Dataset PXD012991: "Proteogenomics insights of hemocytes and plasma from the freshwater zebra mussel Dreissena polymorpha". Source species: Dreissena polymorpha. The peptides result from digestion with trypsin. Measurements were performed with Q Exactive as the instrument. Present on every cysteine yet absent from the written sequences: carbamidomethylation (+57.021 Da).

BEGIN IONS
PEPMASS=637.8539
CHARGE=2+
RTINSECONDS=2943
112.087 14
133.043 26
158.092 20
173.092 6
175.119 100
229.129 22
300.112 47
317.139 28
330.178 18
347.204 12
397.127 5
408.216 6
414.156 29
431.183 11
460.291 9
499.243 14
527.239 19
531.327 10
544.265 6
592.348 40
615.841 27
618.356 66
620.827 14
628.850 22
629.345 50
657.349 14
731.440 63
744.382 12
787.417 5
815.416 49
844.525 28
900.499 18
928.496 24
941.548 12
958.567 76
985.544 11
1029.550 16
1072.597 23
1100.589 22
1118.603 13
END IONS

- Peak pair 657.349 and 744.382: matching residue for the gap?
  It works out to 87.033, which fits serine (S) (residue mass 87.032).

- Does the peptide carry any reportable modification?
  None to report.

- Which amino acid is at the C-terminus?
  Arginine (R).

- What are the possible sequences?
  1) CRNIISALTAR (prob. 99%)

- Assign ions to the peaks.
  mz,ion
175.119,y1
347.204,y3
460.291,y4
531.327,y5
618.356,y6
731.440,y7
844.525,y8
958.567,y9
317.139,b2
431.183,b3
544.265,b4
657.349,b5
744.382,b6
815.416,b7
408.216,b7^2+
928.496,b8
1029.550,b9
1100.589,b10
158.092,y1-NH3
229.129,y2-NH3
330.178,y3-NH3
941.548,y9-NH3
300.112,b2-NH3
414.156,b3-NH3
527.239,b4-NH3
133.043,a1
1072.597,a10
628.850,precursor-H2O^2+
629.345,precursor-NH3^2+
173.092,int. TA
112.087,immonium R-NH3

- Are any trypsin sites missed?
  Cleavage did not occur after R2; the total is 1.